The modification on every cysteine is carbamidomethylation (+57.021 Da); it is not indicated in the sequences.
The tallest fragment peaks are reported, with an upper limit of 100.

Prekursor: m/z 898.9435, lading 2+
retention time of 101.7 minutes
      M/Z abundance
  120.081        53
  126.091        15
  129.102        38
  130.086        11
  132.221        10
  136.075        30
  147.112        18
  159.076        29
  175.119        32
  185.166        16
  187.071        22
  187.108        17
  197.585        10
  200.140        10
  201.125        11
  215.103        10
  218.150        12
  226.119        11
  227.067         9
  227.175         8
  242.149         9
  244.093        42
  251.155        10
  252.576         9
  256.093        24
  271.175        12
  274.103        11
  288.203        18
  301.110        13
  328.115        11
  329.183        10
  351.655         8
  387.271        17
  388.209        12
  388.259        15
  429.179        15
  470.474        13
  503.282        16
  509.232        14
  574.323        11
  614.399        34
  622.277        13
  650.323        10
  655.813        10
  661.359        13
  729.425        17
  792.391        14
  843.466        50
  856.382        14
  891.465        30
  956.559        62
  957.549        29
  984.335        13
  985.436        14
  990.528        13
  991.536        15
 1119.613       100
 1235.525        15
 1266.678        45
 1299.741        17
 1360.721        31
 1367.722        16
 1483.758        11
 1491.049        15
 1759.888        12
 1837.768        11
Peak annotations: 120.081 = imm. F; 136.075 = imm. Y; 159.076 = a2+; 175.119 = y1+; 187.071 = b2+; 244.093 = int. QD; 271.175 = y2-NH3+; 288.203 = y2+; 387.271 = y3+; 614.399 = y5+; 729.425 = y6+; 843.466 = y7+; 956.559 = y8+; 1119.613 = y9+; 1266.678 = y10+; 1367.722 = y11+
Best candidate: GEQDTFYINDNLVLR
Posterior probability: 99%
Alternative assignments: -
Elemental formula: C79H121N21O27
Bonds covered: 11 of 14
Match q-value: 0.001
Neutral mass: 1795.872 Da
Order not fixed by the main ion series: G1-E2, Q3-D4, N11-L12

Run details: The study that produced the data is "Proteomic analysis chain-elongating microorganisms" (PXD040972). Experimental condition: organism: Clostridium kluyveri-dominated enrichment culture; material: cell pellet; medium: mineral medium. Digestion: trypsin. Instrument: Q Exactive (fragmentation by HCD).